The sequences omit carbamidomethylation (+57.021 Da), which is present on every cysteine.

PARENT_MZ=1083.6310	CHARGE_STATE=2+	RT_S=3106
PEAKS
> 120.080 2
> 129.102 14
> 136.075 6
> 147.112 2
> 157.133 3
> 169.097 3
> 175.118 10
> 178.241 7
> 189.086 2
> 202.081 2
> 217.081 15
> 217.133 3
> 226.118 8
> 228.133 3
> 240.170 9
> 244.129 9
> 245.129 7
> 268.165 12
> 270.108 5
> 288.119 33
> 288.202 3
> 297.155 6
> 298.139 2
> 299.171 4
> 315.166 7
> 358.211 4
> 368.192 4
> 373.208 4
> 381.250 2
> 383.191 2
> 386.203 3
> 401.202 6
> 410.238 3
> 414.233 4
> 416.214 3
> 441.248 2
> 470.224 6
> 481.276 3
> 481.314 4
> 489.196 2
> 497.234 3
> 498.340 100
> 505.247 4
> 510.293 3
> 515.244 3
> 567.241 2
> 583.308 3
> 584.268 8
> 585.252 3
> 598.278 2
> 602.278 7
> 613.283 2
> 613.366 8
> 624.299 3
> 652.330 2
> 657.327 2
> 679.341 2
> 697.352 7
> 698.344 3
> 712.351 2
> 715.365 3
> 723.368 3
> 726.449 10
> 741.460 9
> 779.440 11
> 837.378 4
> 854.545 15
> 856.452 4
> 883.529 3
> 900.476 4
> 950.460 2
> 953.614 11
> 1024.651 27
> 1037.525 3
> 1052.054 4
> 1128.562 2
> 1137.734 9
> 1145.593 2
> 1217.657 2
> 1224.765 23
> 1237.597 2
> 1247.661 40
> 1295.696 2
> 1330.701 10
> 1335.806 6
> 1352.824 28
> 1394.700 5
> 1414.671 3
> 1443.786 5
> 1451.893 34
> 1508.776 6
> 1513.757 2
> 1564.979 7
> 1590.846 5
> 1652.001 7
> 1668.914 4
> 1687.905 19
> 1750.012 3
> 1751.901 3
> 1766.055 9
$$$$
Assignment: SEAINSIVQSIAVIKDPILR, almost certain
Mass error: +2.5 ppm; Explained intensity: 62%; Protein: DNA primase (dnaG, A0AAD1BIS9); Protein positions: 392-411; Species: Prevotella intermedia; Measured neutral mass: 2165.247 Da; Order not shown by the fragments: S1-E2, P17-I18
Peak annotations: y4 498.340; y13 1451.893; b3 288.119; y12 1352.824; y9 1024.651; y11 1224.765; y7 854.545; b2 217.081; y8 953.614; y13^2 726.449; y1 175.118; KD internal 244.129; y10 1137.734; y16 1766.055; y6 741.460; b6-H2O 584.268; y5 613.366; b6 602.278; y14 1564.979; b7-H2O 697.352; y15 1652.001; INS internal 315.166; b4 401.202; y12-NH3 1335.806; INS-H2O internal 297.155; b3-H2O 270.108; AIN internal 299.171; a4 373.208; b16 1668.914; NSIV internal 414.233; y4-NH3 481.314; b7 715.365; IN internal 228.133; y16^2 883.529; AINS internal 386.203; b5-H2O 497.234; b5 515.244; b6-NH3 585.252; y2 288.202; b4-H2O 383.191; a2 189.086; NS internal 202.081

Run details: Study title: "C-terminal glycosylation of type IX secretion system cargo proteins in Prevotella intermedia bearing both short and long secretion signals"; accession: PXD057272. Organism: Prevotella intermedia ATCC 25611 = DSM 20706. Experimental condition: strain: ATCC 25611; medium: brain-heart infusion and tryptic soy broth with hemin, vitamin K and cysteine; time: 24 h growth. Proteolysis was carried out with trypsin. Acquired on Orbitrap Fusion Lumos.